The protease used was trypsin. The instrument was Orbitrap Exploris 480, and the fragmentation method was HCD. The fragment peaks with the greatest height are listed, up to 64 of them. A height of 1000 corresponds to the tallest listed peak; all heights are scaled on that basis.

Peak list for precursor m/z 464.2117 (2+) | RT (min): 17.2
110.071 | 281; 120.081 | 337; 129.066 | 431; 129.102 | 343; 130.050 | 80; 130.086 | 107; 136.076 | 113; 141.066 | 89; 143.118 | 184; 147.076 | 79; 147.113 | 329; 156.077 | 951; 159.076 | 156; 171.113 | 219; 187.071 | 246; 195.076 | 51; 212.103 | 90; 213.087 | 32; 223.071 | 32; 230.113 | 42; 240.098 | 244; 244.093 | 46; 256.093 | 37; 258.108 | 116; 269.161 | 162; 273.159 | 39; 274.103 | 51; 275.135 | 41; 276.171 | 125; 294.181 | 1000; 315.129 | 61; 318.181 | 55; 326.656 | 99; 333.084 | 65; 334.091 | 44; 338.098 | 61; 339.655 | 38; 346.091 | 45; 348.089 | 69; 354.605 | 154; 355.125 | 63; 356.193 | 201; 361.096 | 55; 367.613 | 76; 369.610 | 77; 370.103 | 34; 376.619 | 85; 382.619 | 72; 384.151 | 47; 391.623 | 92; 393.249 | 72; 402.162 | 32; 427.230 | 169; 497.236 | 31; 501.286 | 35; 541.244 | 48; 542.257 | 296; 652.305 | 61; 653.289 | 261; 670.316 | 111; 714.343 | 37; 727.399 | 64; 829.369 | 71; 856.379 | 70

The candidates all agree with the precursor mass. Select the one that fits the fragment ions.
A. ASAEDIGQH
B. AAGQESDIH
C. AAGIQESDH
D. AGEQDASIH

AGEQDASIH, choice D.

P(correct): 99%
Fragment annotation:
156.077 → y1 +H
269.161 → y2 +I
356.193 → y3 +S
427.230 → y4 +A
542.257 → y5 +D
670.316 → y6 +Q
856.379 → y8 +GE
129.066 → b2 +AG
258.108 → b3 +E
652.305 → y6-H2O
653.289 → y6-NH3
326.656 → y6-H2O^2
240.098 → b3-H2O
230.113 → a3
256.093 → internal DAS-H2O
274.103 → internal DAS
315.129 → internal GEQ
402.162 → internal QDAS
110.071 → imm H